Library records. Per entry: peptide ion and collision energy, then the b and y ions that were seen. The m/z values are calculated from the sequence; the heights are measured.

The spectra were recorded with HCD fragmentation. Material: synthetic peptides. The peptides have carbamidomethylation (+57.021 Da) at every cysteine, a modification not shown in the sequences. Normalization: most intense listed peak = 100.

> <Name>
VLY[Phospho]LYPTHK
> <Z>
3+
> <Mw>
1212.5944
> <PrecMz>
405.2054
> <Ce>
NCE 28
mz|Intensity|annotation
456.189|100|b_3
482.272|58|y_4
284.172|24|y_2
569.273|23|b_4
213.160|17|b_2
385.219|12|y_3
241.640|11|y_4++
147.113|10|y_1
645.336|10|y_5
557.770|6|y_8++
1001.449|3|y_7
501.228|2|y_7++
758.420|2|y_6

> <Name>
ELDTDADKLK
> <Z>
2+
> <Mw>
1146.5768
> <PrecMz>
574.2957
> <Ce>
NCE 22
mz|Intensity|annotation
905.457|100|y_8
453.232|42|y_8++
790.430|42|y_7
243.134|37|b_2
509.774|36|y_9++
689.383|30|y_6
388.292|24|y_3
395.719|22|y_7++
147.113|19|y_1
1001.479|17|b_9
358.161|12|b_3
760.300|12|b_7
503.319|11|y_4
260.197|8|y_2
888.395|6|b_8
459.209|5|b_4
645.273|1|b_6

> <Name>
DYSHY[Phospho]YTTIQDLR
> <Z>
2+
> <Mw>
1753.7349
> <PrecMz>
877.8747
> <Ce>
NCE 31
mz|Intensity|annotation
288.203|100|y_2
695.314|65|y_10++
1009.531|56|y_8
738.830|52|y_11++
1252.561|52|y_9
746.218|28|b_5
820.361|27|y_12++
503.188|26|b_4
846.468|23|y_7
175.119|21|y_1
531.289|18|y_4
745.420|18|y_6
1467.546|9|b_11
909.281|6|b_6
644.373|5|y_5
1010.329|5|b_7
279.098|4|b_2

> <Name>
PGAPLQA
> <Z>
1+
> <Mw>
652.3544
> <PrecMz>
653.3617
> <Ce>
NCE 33
mz|Intensity|annotation
428.250|100|y_4
218.114|56|y_2
226.119|52|b_3
436.255|38|b_5
564.314|30|b_6
323.171|29|b_4
499.287|16|y_5
155.081|11|b_2
331.198|9|y_3